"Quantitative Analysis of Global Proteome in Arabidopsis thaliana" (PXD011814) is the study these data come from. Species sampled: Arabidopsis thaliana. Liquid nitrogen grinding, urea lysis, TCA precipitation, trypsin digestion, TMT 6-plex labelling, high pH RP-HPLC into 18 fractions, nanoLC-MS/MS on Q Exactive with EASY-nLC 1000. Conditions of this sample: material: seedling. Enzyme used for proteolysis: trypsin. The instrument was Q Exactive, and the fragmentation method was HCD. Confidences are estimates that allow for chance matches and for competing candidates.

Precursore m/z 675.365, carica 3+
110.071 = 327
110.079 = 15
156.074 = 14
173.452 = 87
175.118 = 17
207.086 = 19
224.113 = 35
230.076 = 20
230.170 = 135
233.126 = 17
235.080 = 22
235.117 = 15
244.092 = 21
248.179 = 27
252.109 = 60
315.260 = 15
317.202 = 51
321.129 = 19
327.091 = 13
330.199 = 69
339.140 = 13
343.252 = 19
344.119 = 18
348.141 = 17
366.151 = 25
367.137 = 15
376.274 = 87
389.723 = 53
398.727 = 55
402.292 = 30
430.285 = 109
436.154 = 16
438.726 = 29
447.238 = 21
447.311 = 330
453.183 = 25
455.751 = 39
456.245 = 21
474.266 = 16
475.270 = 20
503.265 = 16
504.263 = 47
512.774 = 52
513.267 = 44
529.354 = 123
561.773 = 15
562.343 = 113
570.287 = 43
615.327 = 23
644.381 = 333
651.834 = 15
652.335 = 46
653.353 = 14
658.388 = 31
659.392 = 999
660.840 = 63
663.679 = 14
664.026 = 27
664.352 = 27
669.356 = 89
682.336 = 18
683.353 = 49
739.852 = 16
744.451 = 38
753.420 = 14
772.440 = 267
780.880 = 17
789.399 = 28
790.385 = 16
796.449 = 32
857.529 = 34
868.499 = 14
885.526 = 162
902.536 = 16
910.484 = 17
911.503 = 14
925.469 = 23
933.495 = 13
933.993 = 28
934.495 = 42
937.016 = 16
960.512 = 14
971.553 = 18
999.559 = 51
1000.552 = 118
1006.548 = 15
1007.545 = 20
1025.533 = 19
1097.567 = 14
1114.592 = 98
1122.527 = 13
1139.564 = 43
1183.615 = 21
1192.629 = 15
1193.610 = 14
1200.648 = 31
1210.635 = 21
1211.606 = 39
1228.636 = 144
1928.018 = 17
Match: [TMT6plex]-SLVDQLNN[Deamidated]NHPDAK[TMT6plex] [tentative]; alternatively [TMT6plex]-SLVDQLN[Deamidated]NNHPDAK[TMT6plex] [tentative]
Neutral mass: 2023.073 Da
Ion assignments for the leading candidate: 110.07 immonium H | 224.11 int NH-CO | 230.08 int NN[Deamidated] | 230.17 intact tag | 235.12 int HP | 244.09 int DQ | 252.11 int NH | 317.20 b1 | 330.20 y4++ | 344.12 int NN[Deamidated]N | 367.14 int N[Deamidated]NH | 376.27 y1 | 389.72 y5-H2O++ | 398.73 y5++ | 402.29 a2 | 430.29 b2 | 447.24 y6-NH3++ | 447.31 y2 | 455.75 y6++ | 456.25 int LVDQ | 504.26 y7-H2O++ | 513.27 y7++ | 529.35 b3 | 561.77 y8-NH3++ | 562.34 y3 | 570.29 y8++ | 644.38 b4 | 659.39 y4 | 669.36 prec-H2O+++ | 682.34 y10-NH3++ | 683.35 b10++ | 739.85 y11-NH3++ | 772.44 b5 | 780.88 b12-NH3++ | 789.40 b12++ | 796.45 y5 | 857.53 a6 | 868.50 b6-NH3 | 885.53 b6 | 910.48 y6 | 999.56 b7 | 1025.53 y7 | 1097.57 b8-NH3 | 1114.59 b8 | 1122.53 y8-NH3 | 1139.56 y8 | 1200.65 a9 | 1210.64 b9-H2O | 1211.61 b9-NH3 | 1228.64 b9